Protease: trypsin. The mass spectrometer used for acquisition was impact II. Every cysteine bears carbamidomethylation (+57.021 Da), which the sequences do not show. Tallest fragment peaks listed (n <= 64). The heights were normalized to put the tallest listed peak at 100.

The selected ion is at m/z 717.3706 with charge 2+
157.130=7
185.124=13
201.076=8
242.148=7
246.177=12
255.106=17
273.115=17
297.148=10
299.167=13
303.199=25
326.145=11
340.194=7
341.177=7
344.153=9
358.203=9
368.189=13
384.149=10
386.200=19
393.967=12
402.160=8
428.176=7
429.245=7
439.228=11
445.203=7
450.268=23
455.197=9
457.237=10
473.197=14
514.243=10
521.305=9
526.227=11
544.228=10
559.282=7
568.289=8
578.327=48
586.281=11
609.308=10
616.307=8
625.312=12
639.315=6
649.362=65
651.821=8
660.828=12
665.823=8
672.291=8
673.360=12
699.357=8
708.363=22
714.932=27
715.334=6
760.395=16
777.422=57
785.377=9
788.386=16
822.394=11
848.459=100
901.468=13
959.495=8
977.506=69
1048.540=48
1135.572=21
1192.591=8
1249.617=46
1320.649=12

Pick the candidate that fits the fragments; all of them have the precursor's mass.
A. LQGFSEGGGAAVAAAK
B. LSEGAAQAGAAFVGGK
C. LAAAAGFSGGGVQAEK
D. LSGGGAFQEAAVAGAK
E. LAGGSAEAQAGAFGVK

Answer: E (LAGGSAEAQAGAFGVK). Matches among the b and y ions: 9 for A, 6 for B, 5 for C, 2 for D and 23 for E.

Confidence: 99%
Annotation:
- 242.148: b3
- 246.177: y2
- 299.167: b4
- 303.199: y3
- 368.189: b5-H2O
- 386.200: b5
- 429.245: a6
- 439.228: b6-H2O
- 450.268: y4
- 457.237: b6
- 521.305: y5
- 559.282: y12-H2O++
- 568.289: y12++
- 578.327: y6
- 586.281: b7
- 616.307: y14-H2O++
- 625.312: y14++
- 639.315: b8-H2O
- 649.362: y7
- 651.821: y15-H2O++
- 660.828: y15++
- 708.363: precursor-H2O++
- 760.395: y8-NH3
- 777.422: y8
- 785.377: b9
- 848.459: y9
- 959.495: y10-H2O
- 977.506: y10
- 1048.540: y11
- 1135.572: y12
- 1192.591: y13
- 1249.617: y14
- 1320.649: y15